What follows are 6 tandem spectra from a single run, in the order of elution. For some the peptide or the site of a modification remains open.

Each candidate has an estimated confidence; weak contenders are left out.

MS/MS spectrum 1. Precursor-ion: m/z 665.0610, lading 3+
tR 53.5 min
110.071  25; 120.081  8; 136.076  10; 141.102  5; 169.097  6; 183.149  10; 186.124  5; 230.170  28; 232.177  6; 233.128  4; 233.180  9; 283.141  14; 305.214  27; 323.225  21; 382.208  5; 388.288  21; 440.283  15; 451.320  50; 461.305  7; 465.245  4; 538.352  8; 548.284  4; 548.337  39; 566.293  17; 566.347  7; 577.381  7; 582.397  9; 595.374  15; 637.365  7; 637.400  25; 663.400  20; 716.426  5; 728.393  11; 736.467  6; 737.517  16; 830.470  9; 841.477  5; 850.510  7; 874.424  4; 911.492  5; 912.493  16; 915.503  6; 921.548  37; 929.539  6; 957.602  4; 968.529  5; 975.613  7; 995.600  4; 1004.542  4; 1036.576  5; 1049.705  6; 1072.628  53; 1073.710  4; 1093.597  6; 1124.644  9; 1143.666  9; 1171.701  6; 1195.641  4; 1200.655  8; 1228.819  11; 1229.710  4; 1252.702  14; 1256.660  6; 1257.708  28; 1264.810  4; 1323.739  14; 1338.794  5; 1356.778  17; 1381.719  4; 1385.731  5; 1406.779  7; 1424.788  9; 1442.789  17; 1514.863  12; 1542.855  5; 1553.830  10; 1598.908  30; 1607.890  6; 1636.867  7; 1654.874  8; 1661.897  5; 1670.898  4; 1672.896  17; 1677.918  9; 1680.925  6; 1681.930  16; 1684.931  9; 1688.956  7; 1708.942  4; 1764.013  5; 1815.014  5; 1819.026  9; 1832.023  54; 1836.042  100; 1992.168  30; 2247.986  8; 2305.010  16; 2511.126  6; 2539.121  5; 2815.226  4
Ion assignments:
ion	m/z
imm(Y)	136.076
intact tag	305.214
y1	451.320
y2	637.400
y3	736.467
b1	737.517
y4	850.510
y5	921.548
b3	957.602
y6	1036.576
b4	1072.628
y7	1093.597
b5	1143.666
a6	1229.710
y8	1256.660
b6	1257.708
b7	1356.778
a8	1514.863
b8	1542.855
Peptide call: (+304.21)-K(+304.21)YGN(+0.98)ANVWK(+304.21) [high]
Formula: C74[13C]21H148N16[15N]6O23

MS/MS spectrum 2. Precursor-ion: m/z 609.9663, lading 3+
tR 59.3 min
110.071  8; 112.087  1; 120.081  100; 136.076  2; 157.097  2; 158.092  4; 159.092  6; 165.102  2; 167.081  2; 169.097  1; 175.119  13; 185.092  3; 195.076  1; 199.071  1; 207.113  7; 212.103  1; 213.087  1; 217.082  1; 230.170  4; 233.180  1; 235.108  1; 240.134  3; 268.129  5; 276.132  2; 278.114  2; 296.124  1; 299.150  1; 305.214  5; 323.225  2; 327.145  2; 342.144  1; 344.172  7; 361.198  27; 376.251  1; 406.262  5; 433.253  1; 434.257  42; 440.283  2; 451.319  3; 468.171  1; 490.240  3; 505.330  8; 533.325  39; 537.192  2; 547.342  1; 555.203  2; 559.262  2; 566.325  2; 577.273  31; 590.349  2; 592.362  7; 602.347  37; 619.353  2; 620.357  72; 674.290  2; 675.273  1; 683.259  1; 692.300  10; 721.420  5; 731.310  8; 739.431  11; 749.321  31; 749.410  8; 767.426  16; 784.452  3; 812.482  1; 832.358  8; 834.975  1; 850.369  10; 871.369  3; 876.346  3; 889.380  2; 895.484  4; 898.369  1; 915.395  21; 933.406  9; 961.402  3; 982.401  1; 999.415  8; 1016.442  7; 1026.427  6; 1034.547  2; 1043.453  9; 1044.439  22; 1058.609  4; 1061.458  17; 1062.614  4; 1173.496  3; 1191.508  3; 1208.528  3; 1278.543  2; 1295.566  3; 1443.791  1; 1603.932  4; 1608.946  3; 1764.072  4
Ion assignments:
ion	m/z
imm(R-NH3)	112.087
imm(F)	120.081
internal-T(-18.01)T-CO	157.097
y1-NH3	158.092
imm(W)	159.092
internal-T(-18.01)T-H2O	167.081
y1	175.119
internal-T(-18.01)T	185.092
internal-SE-H2O	199.071
internal-SF-CO	207.113
internal-QT(-18.01)	212.103
internal-SE	217.082
internal-SF	235.108
internal-FQ	276.132
intact tag	305.214
y2-NH3	344.172
y2	361.198
a1	406.262
b1	434.257
y3	490.240
a2	505.330
b2	533.325
y4-H2O	559.262
y4	577.273
a3	592.362
b3-H2O	602.347
b3	620.357
y5-H2O	674.290
y5-NH3	675.273
y5	692.300
y6-H2O	731.310
a4	739.431
y6	749.321
b4-H2O	749.410
b4	767.426
y7-H2O	832.358
y7	850.369
b5	895.484
y8-H2O	915.395
y8	933.406
y9-H2O	1043.453
y9-NH3	1044.439
y9	1061.458
y10-NH3	1191.508
y10	1208.528
y11-NH3	1278.543
y11	1295.566
Peptide call: (+304.21)-EVSFQT(-18.01)TGDSEWR [medium]; alternatively (+304.21)-EVSFQTT(-18.01)GDSEWR [very low]
The fragments leave the site open.

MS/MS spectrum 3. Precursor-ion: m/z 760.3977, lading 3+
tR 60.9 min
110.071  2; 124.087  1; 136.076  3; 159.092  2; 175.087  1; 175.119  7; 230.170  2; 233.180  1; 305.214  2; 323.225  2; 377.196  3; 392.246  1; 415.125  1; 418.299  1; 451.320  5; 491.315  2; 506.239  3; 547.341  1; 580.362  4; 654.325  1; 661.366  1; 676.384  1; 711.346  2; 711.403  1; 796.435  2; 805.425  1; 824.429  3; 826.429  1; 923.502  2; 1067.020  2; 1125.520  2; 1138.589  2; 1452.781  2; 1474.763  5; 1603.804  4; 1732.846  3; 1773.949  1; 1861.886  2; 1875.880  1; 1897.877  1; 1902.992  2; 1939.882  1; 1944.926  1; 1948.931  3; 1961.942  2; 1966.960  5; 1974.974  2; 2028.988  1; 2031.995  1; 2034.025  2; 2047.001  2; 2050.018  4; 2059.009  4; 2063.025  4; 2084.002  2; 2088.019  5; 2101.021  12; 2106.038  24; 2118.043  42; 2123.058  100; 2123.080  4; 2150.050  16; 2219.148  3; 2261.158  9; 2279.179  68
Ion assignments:
ion	m/z
y1	175.119
intact tag	305.214
y3	377.196
b1	418.299
y4	506.239
b2	547.341
b3	676.384
y10	1452.781
y11	1603.804
y12	1732.846
b10	1773.949
y13	1861.886
b11	1902.992
b12	2034.025
prec	2279.179
Peptide call: (+304.21)-LEEEGQSLK(+304.21)EEMAR + a sodium ion in place of a proton (+21.982 Da) (site open) [low]

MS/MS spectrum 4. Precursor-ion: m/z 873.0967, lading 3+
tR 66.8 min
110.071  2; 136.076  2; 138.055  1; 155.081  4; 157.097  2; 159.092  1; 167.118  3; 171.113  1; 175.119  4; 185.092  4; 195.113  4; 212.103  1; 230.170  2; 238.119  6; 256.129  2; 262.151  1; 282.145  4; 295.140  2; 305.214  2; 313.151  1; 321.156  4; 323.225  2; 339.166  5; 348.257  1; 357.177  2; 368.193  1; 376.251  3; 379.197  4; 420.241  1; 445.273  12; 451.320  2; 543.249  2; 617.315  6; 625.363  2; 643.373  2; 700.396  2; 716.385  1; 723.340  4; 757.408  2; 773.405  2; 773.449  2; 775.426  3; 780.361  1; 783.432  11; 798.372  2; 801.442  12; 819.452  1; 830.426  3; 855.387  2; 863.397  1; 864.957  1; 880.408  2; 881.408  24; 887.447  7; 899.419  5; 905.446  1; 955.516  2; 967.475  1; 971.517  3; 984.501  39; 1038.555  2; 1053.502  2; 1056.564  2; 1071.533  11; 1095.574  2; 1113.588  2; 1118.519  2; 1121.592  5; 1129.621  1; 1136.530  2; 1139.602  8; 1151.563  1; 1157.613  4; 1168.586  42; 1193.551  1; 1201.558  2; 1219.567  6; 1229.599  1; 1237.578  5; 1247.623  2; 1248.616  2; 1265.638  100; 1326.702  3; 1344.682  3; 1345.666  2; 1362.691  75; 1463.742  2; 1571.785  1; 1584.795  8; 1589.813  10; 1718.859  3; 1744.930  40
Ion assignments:
ion	m/z
internal-PG	155.081
internal-GV	157.097
imm(W)	159.092
internal-PP-CO	167.118
y1	175.119
internal-PS	185.092
internal-PP	195.113
internal-PGG	212.103
internal-PTG-H2O	238.119
internal-PTG	256.129
internal-PPS	282.145
intact tag	305.214
internal-GTPG	313.151
internal-PSPG	339.166
a1	348.257
internal-PTGT	357.177
internal-PGGGV	368.193
b1	376.251
internal-PPPS	379.197
b2-H3PO4	445.273
b2	543.249
y6	617.315
b4-H3PO4	643.373
b5-H3PO4	700.396
y7	716.385
b4-H2O	723.340
y8	773.405
b5-H2O	780.361
b5	798.372
b6-H3PO4	801.442
y9	830.426
b6-H2O	881.408
y10	887.447
b6	899.419
b8-H3PO4	955.516
y11-NH3	967.475
y11	984.501
b8	1053.502
b9-H3PO4	1056.564
y12	1071.533
b9-H2O	1136.530
y13-NH3	1151.563
b10-H3PO4	1157.613
y13	1168.586
b10-H2O	1237.578
y14-H2O	1247.623
y14-NH3	1248.616
y14	1265.638
y15-H2O	1344.682
y15-NH3	1345.666
y15	1362.691
y16	1463.742
y19	1718.859
Peptide call: (+304.21)-AS(+79.97)PTGTPGTTPPPSPGGGVGGAAWR [high]
Formula: C105[13C]7H175N30[15N]2O38P

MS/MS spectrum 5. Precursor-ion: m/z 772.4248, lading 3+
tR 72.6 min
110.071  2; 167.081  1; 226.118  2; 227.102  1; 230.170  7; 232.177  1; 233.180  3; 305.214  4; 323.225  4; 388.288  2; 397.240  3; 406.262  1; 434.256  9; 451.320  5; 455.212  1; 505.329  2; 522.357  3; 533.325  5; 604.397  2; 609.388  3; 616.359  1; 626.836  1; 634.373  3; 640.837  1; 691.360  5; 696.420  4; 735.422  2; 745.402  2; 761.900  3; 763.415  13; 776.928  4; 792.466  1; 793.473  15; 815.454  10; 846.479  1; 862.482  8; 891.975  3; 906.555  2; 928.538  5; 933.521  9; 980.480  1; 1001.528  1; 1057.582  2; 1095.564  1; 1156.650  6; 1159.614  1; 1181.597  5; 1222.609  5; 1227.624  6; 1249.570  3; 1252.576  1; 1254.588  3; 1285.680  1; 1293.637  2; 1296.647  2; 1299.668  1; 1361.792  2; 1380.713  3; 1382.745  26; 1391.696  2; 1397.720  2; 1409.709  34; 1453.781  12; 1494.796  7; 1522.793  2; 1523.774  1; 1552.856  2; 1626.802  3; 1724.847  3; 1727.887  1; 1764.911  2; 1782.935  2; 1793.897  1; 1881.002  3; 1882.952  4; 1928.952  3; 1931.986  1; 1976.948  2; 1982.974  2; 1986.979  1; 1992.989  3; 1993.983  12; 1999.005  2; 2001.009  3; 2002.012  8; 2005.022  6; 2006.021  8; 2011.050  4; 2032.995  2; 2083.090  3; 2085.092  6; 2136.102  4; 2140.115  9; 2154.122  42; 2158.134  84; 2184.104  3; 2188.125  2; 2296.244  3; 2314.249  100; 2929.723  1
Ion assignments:
ion	m/z
intact tag	305.214
y5^2+	397.240
a1	406.262
b1	434.256
y1	451.320
a2	505.329
y2	522.357
b2	533.325
y3	609.388
b3-H2O	616.359
b3	634.373
y4	696.420
a4	735.422
b4-H2O	745.402
b4	763.415
y12^2+	776.928
y5	793.473
b5	862.482
y14^2+	891.975
y6	906.555
b6	933.521
y7	1057.582
y8	1156.650
b8	1159.614
y9	1285.680
y10	1382.745
b10-H2O	1391.696
b10	1409.709
y11	1453.781
a11	1494.796
b11	1522.793
y12	1552.856
y14	1782.935
b14	1793.897
Peptide call: (+304.21)-EVTEVAPEVEIPSSAK(+304.21), carrying a sodium ion in place of a proton (+21.982 Da) at an undetermined site [fairly high]

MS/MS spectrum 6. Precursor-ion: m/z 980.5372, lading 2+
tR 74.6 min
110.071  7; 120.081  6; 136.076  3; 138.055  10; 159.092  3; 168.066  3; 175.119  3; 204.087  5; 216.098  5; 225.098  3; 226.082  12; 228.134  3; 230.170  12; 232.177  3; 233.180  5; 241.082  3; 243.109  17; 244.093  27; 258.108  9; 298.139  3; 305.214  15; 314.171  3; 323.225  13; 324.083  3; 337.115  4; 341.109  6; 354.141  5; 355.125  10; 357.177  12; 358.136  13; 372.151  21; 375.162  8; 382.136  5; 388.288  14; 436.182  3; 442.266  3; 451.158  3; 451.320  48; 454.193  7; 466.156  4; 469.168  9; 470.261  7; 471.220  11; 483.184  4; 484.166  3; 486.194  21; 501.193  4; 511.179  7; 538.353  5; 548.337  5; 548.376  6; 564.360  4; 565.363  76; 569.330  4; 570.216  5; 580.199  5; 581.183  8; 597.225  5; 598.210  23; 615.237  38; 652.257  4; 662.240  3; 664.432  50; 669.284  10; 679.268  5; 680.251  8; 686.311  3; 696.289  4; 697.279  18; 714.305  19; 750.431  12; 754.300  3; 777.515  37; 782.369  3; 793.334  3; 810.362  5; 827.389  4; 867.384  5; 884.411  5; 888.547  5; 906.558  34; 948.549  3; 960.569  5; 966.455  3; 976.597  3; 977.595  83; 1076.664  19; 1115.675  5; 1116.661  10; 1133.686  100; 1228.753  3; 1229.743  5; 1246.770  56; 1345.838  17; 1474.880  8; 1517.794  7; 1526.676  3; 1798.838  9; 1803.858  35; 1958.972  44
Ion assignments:
ion	m/z
a2	216.098
b2-H2O	226.082
internal-GVA	228.134
internal-NQ	243.109
b2	244.093
internal-QE	258.108
intact tag	305.214
internal-AEL	314.171
b3-NH3	341.109
internal-ENQ-H2O	354.141
internal-QEV	357.177
b3	358.136
internal-ENQ	372.151
y1	451.320
b4-NH3	469.168
internal-QEVI	470.261
internal-NQEV	471.220
b4	486.194
internal-ENQE	501.193
y2-NH3	548.337
y2	565.363
b5-H2O	597.225
b5-NH3	598.210
b5	615.237
y3	664.432
a6	686.311
b6-H2O	696.289
b6-NH3	697.279
b6	714.305
y4	777.515
b7-NH3	810.362
b7	827.389
b8-NH3	867.384
b8	884.411
y5-H2O	888.547
y5	906.558
y6-NH3	960.569
b9-NH3	966.455
y6	977.595
y7	1076.664
y8-H2O	1115.675
y8-NH3	1116.661
y8	1133.686
y9-H2O	1228.753
y9-NH3	1229.743
y9	1246.770
y10	1345.838
y11	1474.880
Peptide call: NENQEVIGVAELVNK(+304.21) [high]
Formula: C78[13C]7H143N21[15N]2O29

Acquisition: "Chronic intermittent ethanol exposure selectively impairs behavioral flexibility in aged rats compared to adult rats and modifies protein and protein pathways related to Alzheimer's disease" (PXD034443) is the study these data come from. Origin (species): Rattus norvegicus. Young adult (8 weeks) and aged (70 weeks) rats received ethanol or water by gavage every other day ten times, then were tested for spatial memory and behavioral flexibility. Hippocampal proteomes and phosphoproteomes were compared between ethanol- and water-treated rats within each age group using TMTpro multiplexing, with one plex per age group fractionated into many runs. Protein digestion was performed with trypsin. Which instrument? Q Exactive HF.